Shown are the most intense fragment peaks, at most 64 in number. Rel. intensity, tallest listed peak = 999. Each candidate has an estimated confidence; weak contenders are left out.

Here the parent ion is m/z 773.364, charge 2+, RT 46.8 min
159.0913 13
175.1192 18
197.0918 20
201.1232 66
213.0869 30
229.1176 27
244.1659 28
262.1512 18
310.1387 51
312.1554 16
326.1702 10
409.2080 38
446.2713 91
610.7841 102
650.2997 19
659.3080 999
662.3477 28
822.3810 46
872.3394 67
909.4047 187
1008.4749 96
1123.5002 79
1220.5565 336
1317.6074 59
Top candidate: DLPPDVSC[+57.0215]TDAISR, almost certain
Molecular formula: C63H104N18O25S
Calculated mass: 1544.7141 Da
Intensity explained: 95%
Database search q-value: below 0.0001
Protein's organism: Sordaria macrospora
Residues whose order the peaks leave open: D1-L2, T9-D10, A11-I12
Fragment annotation: y1 175.1192 | a2 201.1232 | internal-PD 213.0869 | b2 229.1176 | y2 262.1512 | internal-PPD 310.1387 | internal-PDV 312.1554 | b3 326.1702 | internal-PPDV 409.2080 | y4 446.2713 | y11^2 610.7841 | y12-18^2 650.2997 | y12^2 659.3080 | y6 662.3477 | y7 822.3810 | y8 909.4047 | y9 1008.4749 | y10 1123.5002 | y11 1220.5565 | y12 1317.6074

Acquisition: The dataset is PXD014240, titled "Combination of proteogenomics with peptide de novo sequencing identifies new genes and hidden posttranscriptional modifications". The sample was prepared from Sordaria macrospora. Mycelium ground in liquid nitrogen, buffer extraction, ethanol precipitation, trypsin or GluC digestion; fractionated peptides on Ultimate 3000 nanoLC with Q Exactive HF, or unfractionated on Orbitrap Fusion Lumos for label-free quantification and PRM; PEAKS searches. Sample details: strain: R19027 (wild type); genotype: wild type; genome: PRJNA391581; material: mycelium; time: 7 days; medium: BMM liquid medium; method: trypsin digestion, pH 8. Digestion: trypsin.